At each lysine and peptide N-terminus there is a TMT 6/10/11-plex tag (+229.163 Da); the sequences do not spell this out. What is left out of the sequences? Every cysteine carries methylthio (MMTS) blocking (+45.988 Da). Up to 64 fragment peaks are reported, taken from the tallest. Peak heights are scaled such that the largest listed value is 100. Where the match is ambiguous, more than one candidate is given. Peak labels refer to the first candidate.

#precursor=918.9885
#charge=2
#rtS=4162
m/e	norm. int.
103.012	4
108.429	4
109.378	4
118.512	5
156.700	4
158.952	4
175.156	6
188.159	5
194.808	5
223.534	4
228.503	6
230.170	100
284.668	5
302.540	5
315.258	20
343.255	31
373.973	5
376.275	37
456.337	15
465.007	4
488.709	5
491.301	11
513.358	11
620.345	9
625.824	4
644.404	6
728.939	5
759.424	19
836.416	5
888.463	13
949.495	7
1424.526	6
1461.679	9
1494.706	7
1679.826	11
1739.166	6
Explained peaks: 376.28 y(1), 491.30 y(2), 620.35 y(3), 836.42 y(5), 949.50 y(6), 1494.71 y(11), 343.26 b(1), 456.34 b(2), 513.36 b(3), 644.40 b(4), 759.42 b(5), 888.46 b(6), 1461.68 b(11), 315.26 a(1), 230.17 tag ion
Candidate: ILGMDELSEEDK
Posterior probability: 0.99
Not ruled out: none
Elemental formula: C73[13C]8H135N15[15N]2O28S; Theoretical neutral mass: 1835.9592 Da; Share of listed intensity explained: 74%; Cleavage: one end was not made by the enzyme

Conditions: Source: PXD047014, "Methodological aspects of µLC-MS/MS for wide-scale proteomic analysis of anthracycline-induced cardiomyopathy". Organism(s): Oryctolagus cuniculus. The sample: strain: New Zealand White; material: left ventricular myocardium; tmt channels: daunorubicin-treated and saline control, 3 animals each. Proteins were subjected to digestion with trypsin. MS instrument: Q Exactive | fragmentation: HCD.